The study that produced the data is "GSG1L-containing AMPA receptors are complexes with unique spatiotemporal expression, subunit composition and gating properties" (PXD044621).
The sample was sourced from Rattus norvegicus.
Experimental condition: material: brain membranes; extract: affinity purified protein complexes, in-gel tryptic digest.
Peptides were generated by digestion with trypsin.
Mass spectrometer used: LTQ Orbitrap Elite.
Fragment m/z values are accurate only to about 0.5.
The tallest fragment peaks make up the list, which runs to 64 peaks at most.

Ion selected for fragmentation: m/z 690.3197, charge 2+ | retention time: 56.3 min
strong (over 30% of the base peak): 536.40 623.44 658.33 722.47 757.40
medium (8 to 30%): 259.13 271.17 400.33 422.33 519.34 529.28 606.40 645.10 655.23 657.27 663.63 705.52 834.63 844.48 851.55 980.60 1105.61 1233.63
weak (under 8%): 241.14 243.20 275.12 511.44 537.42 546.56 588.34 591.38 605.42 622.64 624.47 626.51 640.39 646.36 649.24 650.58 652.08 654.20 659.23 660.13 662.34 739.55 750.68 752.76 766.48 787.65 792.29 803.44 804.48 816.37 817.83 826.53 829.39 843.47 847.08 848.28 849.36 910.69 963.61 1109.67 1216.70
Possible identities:
#1 [Formyl]-ELEEEVSNFQK (prob. 90%)
PTMs: formylation on the N-terminus; Elemental formula: C59H90N14O24; Calculated monoisotopic mass: 1378.6252 Da; Precursor mass error: -0.3 ppm; Measured neutral mass: 1378.625 Da; Residues whose order the peaks leave open: E1-L2
Peak assignments: a2 = 243.20; b2 = 271.17; b3 = 400.33; y3 = 422.33; b4-H2O = 511.44; y4-NH3 = 519.34; b4 = 529.28; y4 = 536.40; y4 isotope = 537.42; y5-H2O = 605.42; y5-NH3 = 606.40; y5 = 623.44; y5 isotope = 624.47; b5-H2O = 640.39; b5 = 658.33; b5 isotope = 659.23; y6-NH3 = 705.52; y6 = 722.47; b6-H2O = 739.55; b6 = 757.40; b7-H2O = 826.53; b7 = 844.48; y7 = 851.55; y8-NH3 = 963.61; y8 = 980.60; b9 = 1105.61; y9 = 1109.67; b10-NH3 = 1216.70; b10 = 1233.63